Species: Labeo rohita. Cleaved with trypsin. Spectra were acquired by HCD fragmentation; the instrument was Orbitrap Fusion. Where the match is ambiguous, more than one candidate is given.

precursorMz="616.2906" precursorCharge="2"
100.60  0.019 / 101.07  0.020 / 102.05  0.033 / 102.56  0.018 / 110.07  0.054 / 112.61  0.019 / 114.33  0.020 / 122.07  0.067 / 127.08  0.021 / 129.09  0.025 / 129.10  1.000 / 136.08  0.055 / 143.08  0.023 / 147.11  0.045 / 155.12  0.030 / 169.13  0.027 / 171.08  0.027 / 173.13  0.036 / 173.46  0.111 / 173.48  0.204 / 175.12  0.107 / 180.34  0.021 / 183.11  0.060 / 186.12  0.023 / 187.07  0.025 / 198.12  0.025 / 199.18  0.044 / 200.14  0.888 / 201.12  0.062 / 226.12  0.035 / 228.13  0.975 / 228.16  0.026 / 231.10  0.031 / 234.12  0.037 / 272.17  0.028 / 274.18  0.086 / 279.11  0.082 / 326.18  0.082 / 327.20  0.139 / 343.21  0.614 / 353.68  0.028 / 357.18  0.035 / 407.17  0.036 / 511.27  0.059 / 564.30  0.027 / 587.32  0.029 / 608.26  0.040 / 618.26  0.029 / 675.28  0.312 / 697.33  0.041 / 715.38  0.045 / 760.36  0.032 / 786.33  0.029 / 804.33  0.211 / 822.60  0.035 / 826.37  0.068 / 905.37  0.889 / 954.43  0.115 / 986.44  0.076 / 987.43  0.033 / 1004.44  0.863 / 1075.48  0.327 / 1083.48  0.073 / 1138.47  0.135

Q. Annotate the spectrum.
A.
102.05: immonium E
129.10: a1
173.13: int VT-CO
175.12: y1
183.11: int VT-H2O
187.07: int EG
200.14: a2
201.12: int VT
228.13: b2
231.10: int TE
327.20: b3
343.21: y3
618.26: y5
675.28: y6
804.33: y7
905.37: y8
1004.44: y9
1075.48: y10

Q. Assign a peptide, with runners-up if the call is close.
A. {"[Carbamidomethyl]-VAVTEGC[Carbamidomethyl]DPAR": "probable, 85%", "other": "unlikely, 15%"}

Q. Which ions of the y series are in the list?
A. y1, y3, y5, y6, y7, y8, y9 and y10.

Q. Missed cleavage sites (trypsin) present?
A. Zero.

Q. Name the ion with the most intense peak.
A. The m/z 129.10 peak is a1, meaning the first residue (V), charge 1+, minus CO.